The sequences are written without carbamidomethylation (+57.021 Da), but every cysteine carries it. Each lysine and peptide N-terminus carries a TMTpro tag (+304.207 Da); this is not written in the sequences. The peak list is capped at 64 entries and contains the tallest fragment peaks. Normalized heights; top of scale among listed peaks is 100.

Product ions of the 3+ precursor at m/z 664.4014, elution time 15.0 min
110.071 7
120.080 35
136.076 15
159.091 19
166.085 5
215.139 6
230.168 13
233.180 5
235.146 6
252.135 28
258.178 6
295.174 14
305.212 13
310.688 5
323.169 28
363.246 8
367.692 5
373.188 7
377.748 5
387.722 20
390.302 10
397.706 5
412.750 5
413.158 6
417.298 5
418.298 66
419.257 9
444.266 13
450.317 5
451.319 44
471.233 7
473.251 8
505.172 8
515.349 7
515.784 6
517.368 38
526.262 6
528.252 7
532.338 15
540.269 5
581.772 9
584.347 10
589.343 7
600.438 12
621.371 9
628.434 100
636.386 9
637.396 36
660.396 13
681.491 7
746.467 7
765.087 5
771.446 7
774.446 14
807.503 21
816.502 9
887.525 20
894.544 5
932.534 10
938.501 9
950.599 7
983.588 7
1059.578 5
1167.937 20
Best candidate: LPLPPGAFSGLWK
ID confidence: high, 99%
PTMs: only the fixed ones
Theoretical neutral mass: 1990.1901 Da
Mass error: -3.9 ppm
Share of listed intensity explained: 50%
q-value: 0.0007
Organism: Homo sapiens
Peak annotations: 120.08 = immonium F, 159.09 = immonium W, 252.14 = internal-PPG, 305.21 = intact tag, 310.69 = y2-NH3²⁺, 323.17 = internal-PPGA, 373.19 = internal-PGAF, 390.30 = a1, 418.30 = b1, 451.32 = y1, 515.35 = b2, 600.44 = a3, 628.43 = b3, 637.40 = y2, 807.50 = y4, 894.54 = y5, 950.60 = b7

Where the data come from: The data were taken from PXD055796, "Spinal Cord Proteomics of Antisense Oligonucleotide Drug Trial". The specimen is from Homo sapiens. The sample: run type: fraction series; material: spinal cord tissue; extract: high-pH reversed-phase peptide fraction; fraction: 60. Proteins were subjected to digestion with trypsin. These are HCD spectra acquired on Orbitrap Astral.